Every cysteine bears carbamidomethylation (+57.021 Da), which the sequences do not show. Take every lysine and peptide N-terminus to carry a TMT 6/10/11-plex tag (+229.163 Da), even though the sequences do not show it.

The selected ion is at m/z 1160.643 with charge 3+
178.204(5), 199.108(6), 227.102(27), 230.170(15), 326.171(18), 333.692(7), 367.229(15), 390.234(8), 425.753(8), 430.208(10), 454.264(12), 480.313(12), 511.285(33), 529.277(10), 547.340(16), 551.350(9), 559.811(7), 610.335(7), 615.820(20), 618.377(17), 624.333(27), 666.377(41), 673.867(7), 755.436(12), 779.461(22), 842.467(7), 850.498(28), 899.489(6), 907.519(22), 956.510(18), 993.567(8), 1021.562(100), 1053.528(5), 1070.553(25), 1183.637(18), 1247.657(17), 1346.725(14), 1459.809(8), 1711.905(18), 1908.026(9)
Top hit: HIADLAGNPEVILPVPAFNVINGGSHAGNK
Confidence: 99%
PTMs: only the fixed ones; Molecular formula: C151[13C]8H253N41[15N]2O44; Monoisotopic mass: 3478.9091 Da; Share of listed intensity explained: 98%; Backbone bonds with an ion: 22 of 29; Precursor neutral mass: 3478.907 Da; Stretches of unproven order: P14-V15, P16-V20, G28-K30
Fragment annotation: PE-CO internal (199.108), PE internal (227.102), intact tag (230.170), PEV internal (326.171), b4++ (333.692), b1+ (367.229), b5++ (390.234), b6++ (425.753), PAFN internal (430.208), b7++ (454.264), b2+ (480.313), b8++ (511.285), PAFNV internal (529.277), y3+ (547.340), b3+ (551.350), b9++ (559.811), b10-NH3++ (615.820), y4+ (618.377), b10++ (624.333), b4+ (666.377), b11++ (673.867), y5+ (755.436), b5+ (779.461), y6+ (842.467), b6+ (850.498), y7+ (899.489), b7+ (907.519), y8+ (956.510), a8+ (993.567), b8+ (1021.562), y9-NH3+ (1053.528), y9+ (1070.553), y10+ (1183.637), b10+ (1247.657), b11+ (1346.725), b12+ (1459.809), y15+ (1711.905), y17+ (1908.026)

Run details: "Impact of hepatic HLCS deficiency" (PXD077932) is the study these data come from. Sample origin: Mus musculus. The sample: run type: fraction series; material: liver; genotype: Hlcs floxed; time: 24 h fasted; tmt mix: eGFP-injected control and iCre-injected Hlcs liver knockout; fraction: 11. The peptides result from digestion with trypsin. Recorded with HCD fragmentation (instrument: Orbitrap Fusion Lumos).